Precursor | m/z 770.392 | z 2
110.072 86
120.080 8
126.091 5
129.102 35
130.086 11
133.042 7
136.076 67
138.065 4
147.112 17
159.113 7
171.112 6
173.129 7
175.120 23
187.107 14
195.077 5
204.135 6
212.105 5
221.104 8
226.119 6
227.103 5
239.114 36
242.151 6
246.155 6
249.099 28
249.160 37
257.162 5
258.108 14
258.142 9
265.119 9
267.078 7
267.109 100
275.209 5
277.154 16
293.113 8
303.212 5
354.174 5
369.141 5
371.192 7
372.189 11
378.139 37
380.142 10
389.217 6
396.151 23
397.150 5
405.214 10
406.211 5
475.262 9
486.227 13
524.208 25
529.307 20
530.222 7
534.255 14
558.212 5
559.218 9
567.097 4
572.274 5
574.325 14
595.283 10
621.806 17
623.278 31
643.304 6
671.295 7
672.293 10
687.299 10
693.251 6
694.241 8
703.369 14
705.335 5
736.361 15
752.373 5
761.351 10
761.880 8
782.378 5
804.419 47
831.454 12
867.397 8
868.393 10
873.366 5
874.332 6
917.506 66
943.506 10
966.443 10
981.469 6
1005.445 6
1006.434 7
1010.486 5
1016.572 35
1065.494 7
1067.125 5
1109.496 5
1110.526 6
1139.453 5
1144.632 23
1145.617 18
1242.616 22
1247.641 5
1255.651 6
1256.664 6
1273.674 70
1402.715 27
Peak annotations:
y1	147.112
y6	804.419
y7	917.506
y9	1144.632
y10	1273.674
y11	1402.715
b2	267.109
b3	396.151
b5	623.278
b6	736.361
y1-18	129.102
y1-17	130.086
y2-18	258.142
b2-18	249.099
b3-18	378.139
a2	239.114
a5	595.283
parent-17(2+)	761.880
H immonium	110.072
Hits: {"HEELNLRAK(+58.01)DEK": "40%"}
Neutral mass: 1538.769 Da

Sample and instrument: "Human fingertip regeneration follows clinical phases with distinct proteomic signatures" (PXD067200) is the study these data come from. Sample: Homo sapiens. Conditions of this sample: material: wound fluid; clinical group: fingertip amputation wound; treatment: silicone finger cap. The protease here was trypsin. The spectra were recorded on Q Exactive HF.